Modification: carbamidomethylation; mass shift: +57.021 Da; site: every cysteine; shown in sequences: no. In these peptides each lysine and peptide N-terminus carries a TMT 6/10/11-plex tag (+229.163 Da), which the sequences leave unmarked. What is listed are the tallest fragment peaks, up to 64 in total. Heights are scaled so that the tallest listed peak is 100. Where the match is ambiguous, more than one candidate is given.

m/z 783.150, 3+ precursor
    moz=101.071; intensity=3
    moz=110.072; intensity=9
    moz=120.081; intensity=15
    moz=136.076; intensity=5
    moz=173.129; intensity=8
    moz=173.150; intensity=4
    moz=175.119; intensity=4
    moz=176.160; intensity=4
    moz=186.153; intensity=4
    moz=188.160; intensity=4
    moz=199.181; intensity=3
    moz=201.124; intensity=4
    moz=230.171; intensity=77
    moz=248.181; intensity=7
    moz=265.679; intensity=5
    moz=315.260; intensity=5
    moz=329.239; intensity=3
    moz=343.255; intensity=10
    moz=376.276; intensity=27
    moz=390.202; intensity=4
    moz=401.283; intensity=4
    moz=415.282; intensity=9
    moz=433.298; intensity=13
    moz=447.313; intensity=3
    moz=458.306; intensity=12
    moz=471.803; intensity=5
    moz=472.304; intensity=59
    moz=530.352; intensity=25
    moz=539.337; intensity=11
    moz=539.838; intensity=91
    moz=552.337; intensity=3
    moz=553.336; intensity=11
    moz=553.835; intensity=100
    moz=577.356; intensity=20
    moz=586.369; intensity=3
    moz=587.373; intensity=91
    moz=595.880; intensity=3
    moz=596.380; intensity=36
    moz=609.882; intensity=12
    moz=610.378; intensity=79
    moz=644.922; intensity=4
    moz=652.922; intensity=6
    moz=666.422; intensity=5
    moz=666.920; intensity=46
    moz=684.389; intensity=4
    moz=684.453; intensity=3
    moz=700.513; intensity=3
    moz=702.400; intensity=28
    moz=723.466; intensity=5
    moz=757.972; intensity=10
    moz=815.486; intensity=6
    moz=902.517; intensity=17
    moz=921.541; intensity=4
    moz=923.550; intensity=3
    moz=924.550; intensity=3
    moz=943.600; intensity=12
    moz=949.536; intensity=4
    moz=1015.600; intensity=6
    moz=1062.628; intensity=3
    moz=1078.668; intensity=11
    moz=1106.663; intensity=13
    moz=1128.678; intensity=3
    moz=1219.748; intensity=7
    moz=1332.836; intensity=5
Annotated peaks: immonium Y 136.076, internal LS-28 173.129, internal LS 201.124, intact tag 230.171, y3^2 265.679, a1 315.260, b1 343.255, y1 376.276, b3^2 415.282, y2 433.298, b4^2 472.304, y3 530.352, b5^2 553.835, y4 587.373, b6^2 610.378, b7^2 666.920, y5-18 684.389, b2 700.513, y5 702.400, b8^2 723.466, b9-18^2 757.972, y6 815.486, y7 902.517, b4 943.600, y8 1015.600, a5 1078.668, b5 1106.663, y9 1128.678, b6 1219.748, b7 1332.836
Assignment: LKENYILLSIDGPGK 99%
Share of listed intensity explained: 69%; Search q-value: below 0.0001; Protein: 5-phosphohydroxy-L-lysine phospho-lyase (Phykpl, Q8R1K4); Protein's organism: Mus musculus; Observed mass: 2346.428 Da; Order taken from the database: none

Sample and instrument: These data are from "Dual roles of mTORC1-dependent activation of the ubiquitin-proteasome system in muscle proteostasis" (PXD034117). Biological source: Mus musculus. Sample details: material: skeletal muscle. Protease for the digest: trypsin. The data come from Q Exactive HF.